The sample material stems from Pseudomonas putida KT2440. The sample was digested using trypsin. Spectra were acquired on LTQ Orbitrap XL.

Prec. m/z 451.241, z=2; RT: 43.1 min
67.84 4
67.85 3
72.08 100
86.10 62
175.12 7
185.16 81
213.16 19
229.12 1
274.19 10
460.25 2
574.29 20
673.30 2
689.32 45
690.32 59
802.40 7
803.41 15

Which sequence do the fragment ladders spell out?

The precursor, m/z 451.241 with charge state 2+, has neutral mass 900.467 Da.

y series, C-terminal end first, starting from the mass of water plus a proton (19.018):
y1 175.12: +156.10 = R
y2 274.19: +99.07 = V
y(n) 460.25: +186.06 = tentatively W, or A + D, or E + G, order unknown
y(n) 574.29: +114.04 = N
y(n) 689.32: +115.03 = D
y(n) 802.40: +113.08 = L/I
Subtract the last y ion from the whole peptide (MH+): 99.07 = V

These singly charged ions give only part of the sequence: VLDN[gap 186.06]VR. I and L are not distinguished.

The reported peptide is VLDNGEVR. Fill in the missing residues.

186.06 = GE (calculated 186.064)
Peptide mass: 900.466 Da (calculated).

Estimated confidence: 0.99
Interpreted peaks: immonium V 72.08, immonium L/I 86.10, y1 175.12, a2 185.16, b2 213.16, LD internal 229.12, y2 274.19, y4 460.25, y5 574.29, y6 689.32, y7 802.40